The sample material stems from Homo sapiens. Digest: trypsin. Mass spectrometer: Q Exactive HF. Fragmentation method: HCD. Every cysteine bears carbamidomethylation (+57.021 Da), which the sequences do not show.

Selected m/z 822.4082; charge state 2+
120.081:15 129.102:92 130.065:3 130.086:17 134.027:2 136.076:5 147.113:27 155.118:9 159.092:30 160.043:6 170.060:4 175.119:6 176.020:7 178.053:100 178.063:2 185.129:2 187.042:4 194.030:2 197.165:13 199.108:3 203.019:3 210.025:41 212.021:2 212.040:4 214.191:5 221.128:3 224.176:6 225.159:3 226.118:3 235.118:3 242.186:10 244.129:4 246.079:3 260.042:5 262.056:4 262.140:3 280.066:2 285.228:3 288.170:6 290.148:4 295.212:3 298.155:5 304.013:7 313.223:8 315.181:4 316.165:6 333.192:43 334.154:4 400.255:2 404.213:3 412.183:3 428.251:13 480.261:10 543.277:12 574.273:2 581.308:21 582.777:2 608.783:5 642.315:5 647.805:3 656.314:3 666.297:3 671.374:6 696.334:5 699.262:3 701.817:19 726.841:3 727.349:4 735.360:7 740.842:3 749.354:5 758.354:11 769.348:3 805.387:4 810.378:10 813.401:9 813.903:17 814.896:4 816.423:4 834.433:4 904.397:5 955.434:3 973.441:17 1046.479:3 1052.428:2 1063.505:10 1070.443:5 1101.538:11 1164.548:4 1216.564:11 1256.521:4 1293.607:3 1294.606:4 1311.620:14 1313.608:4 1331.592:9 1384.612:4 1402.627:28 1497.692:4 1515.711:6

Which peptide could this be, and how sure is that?
  KIADDKYNDTFWK: 99%

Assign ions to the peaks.
y1-H2O+ = 129.102, y2+ = 333.192, Imm-W = 159.092, y11+ = 1402.627, y1+ = 147.113, y4+ = 581.308, y11++ = 701.817, y1-NH3+ = 130.086, y7+ = 973.441, precursor-H2O++ M+1 = 813.903, Imm-F = 120.081, b11+ = 1311.620, b4+ = 428.251, b5+ = 543.277, y12++ = 758.354, y8+ = 1101.538, y9+ = 1216.564, y6+ = 810.378, y3+ = 480.261, b9+ = 1063.505, b2+ = 242.186, precursor-H2O++ = 813.401, y10+ = 1331.592, b3+ = 313.223, b6+ = 671.374, y12+ = 1515.711, y2-NH3+ = 316.165, b2-H2O+ = 224.176, y9++ = 608.783, y5+ = 696.334, Imm-Y = 136.076, b12++ = 749.354, a2+ = 214.191, b12+ = 1497.692, b11-NH3+ = 1294.606, y2-H2O+ = 315.181, b7+ = 834.433, b7-H2O+ = 816.423, int. DK = 244.129, int. FW = 334.154, y11-H2O+ = 1384.612, b10+ = 1164.548, b2-NH3+ = 225.159, b11++ = 656.314, a3+ = 285.228, b11-NH3++ = 647.805, b12-NH3++ = 740.842, b11-H2O+ = 1293.607, b9-NH3+ = 1046.479, y10++ = 666.297, y7-H2O+ = 955.434, b3-H2O+ = 295.212, int. IA = 185.129, b10-NH3++ = 574.273, b10++ = 582.777, a4+ = 400.255

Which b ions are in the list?
b2, b3, b4, b5, b6, b7, b9, b10, b11 and b12.